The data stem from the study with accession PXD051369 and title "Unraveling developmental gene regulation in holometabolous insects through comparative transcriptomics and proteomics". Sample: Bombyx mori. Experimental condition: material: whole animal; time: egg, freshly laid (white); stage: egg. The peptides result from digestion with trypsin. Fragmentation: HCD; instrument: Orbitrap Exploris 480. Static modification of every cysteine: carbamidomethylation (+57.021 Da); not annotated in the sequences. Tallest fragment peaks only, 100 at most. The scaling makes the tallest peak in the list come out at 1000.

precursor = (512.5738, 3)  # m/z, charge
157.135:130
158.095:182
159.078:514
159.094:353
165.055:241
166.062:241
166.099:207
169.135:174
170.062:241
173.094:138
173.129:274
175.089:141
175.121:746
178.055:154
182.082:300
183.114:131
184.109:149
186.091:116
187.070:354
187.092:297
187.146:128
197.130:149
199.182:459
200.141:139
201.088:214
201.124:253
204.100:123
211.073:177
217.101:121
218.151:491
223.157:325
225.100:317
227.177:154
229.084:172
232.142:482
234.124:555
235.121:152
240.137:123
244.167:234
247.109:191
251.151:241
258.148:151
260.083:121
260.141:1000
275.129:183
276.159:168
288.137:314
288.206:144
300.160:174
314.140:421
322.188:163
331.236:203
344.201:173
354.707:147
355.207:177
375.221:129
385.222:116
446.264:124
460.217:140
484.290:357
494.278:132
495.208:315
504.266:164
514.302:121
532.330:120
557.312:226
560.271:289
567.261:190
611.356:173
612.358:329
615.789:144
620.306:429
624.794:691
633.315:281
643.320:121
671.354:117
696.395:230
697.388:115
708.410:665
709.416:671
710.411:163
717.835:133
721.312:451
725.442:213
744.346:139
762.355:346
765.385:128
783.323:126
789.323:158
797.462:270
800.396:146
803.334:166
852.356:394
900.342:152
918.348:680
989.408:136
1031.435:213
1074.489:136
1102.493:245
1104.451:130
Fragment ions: 218.15: y2, 331.24: y3, 446.26: y4, 560.27: y10 2+, 624.79: y11 2+, 717.84: y12 2+, 288.14: b2, 200.14: y2-H2O, 201.12: y2-NH3, 615.79: y11-H2O 2+, 260.14: a2, 159.09: immonium W
Leading candidate: TWESERGEDDLAK
Confidence in the match: 0.99
Monoisotopic mass: 1534.6900 Da
Precursor mass error: +6.2 ppm
Explained intensity: 17%